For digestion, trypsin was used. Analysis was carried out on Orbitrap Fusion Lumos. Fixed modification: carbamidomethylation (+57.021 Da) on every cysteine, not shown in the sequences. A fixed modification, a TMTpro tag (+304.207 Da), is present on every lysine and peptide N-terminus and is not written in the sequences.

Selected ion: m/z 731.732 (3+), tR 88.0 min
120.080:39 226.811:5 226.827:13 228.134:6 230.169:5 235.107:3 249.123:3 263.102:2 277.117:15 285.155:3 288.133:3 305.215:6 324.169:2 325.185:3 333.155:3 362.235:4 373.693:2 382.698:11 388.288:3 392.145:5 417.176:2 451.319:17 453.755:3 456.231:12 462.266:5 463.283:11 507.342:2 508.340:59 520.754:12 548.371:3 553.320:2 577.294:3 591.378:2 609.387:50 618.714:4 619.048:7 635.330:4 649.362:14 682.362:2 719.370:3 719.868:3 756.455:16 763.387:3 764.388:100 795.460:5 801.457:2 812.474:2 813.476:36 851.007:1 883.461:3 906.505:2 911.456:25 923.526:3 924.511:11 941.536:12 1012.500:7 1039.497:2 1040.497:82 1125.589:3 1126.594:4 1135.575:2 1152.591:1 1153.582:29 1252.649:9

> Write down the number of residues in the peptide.
14 residues.

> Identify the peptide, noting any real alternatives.
#1 GTWDFELVQGFTGK | 99%

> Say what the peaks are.
764.388 → b4
1040.497 → b6
508.340 → y2
609.387 → y3
120.080 → imm(F)
813.476 → y5
1153.582 → b7
911.456 → b5
451.319 → y1
756.455 → y4
277.117 → int FE
649.362 → b3
941.536 → y6
924.511 → y6-NH3
463.283 → b2
1252.649 → b8
1012.500 → a6
228.134 → int VQ
305.215 → cleaved tag
795.460 → y5-H2O
462.266 → y6-H2O++
392.145 → int DFE
362.235 → b1
1126.594 → a7 13C
285.155 → int VQG
235.107 → int DF-CO
333.155 → int QGF
923.526 → y6-H2O
1125.589 → a7
249.123 → int FT
288.133 → int TW
883.461 → a5
263.102 → int DF
591.378 → y3-H2O
1135.575 → b7-H2O

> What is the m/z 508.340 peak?
The identity of the m/z 508.340 peak is y2: the last 2 residues (GK), charge 1+.

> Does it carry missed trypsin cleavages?
There are none.